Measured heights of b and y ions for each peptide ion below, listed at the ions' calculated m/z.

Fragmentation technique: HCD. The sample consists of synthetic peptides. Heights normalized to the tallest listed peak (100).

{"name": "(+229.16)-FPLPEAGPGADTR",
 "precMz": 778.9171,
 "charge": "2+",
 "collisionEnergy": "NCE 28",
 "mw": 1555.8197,
 "mz": [175.119, 276.167, 377.239, 474.291, 485.733, 587.375, 590.801, 616.305, 673.326, 744.363, 813.471, 884.508, 941.529, 970.459, 1083.543, 1180.596, 1281.668, 1382.715],
 "ab": [4, 100, 79, 3, 5, 19, 3, 2, 3, 11, 10, 5, 4, 15, 2, 48, 31, 2],
 "ion": ["y1", "y2", "b1", "b2", "y10++", "b3", "y12++", "y6", "y7", "y8", "b5", "b6", "b7", "y10", "y11", "y12", "b11", "b12"]}

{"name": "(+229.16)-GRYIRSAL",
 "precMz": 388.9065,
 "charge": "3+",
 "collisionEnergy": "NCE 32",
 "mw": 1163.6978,
 "mz": [132.102, 203.139, 222.150, 287.192, 303.682, 360.224, 438.274, 439.764, 446.272, 481.790, 517.309, 559.356, 722.420],
 "ab": [100, 20, 94, 14, 20, 31, 6, 6, 77, 9, 9, 49, 46],
 "ion": ["y1", "y2", "b2++", "b1", "b3++", "b4++", "b5++", "y7++", "y4", "b6++", "b7++", "y5", "y6"]}

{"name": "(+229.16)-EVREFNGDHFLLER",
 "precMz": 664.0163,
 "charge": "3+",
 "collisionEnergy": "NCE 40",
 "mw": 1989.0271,
 "mz": [175.119, 304.162, 307.695, 359.213, 372.216, 407.732, 417.246, 458.281, 502.772, 530.330, 588.796, 614.382, 657.325, 677.398, 730.860, 787.402, 814.457, 816.418, 843.944, 908.465, 929.484, 1100.548, 1176.585, 1247.617, 1313.644, 1376.659],
 "ab": [59, 6, 6, 16, 3, 3, 7, 8, 3, 16, 100, 1, 40, 21, 9, 4, 32, 8, 1, 3, 3, 4, 8, 4, 2, 3],
 "ion": ["y1", "y2", "b3++", "b1", "b4++", "y6++", "y3", "b2", "b6++", "y4", "b8++", "b3", "b9++", "y5", "b10++", "b11++", "y6", "y13++", "b12++", "b13++", "y7", "y9", "b8", "y10", "b9", "y11"]}

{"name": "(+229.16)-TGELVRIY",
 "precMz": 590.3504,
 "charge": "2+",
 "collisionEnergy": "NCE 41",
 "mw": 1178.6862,
 "mz": [182.081, 295.165, 331.218, 388.239, 443.271, 451.266, 499.813, 517.282, 550.335, 630.366, 663.419, 729.434, 792.461, 849.483],
 "ab": [9, 8, 8, 7, 44, 8, 3, 91, 7, 100, 19, 36, 4, 17],
 "ion": ["y1", "y2", "b1", "b2", "b6++", "y3", "b7++", "b3", "y4", "b4", "y5", "b5", "y6", "y7"]}

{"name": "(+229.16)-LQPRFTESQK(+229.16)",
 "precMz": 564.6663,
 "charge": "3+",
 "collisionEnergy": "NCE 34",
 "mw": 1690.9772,
 "mz": [343.254, 362.737, 376.276, 436.271, 471.313, 486.795, 504.334, 551.316, 562.817, 591.366, 611.343, 658.862, 675.372, 720.409, 821.457, 968.525],
 "ab": [43, 39, 68, 4, 96, 7, 32, 46, 4, 100, 25, 11, 25, 25, 14, 14],
 "ion": ["b1", "b4++", "y1", "b5++", "b2", "b6++", "y2", "b7++", "y7++", "y3", "y8++", "b9++", "y9++", "y4", "y5", "y6"]}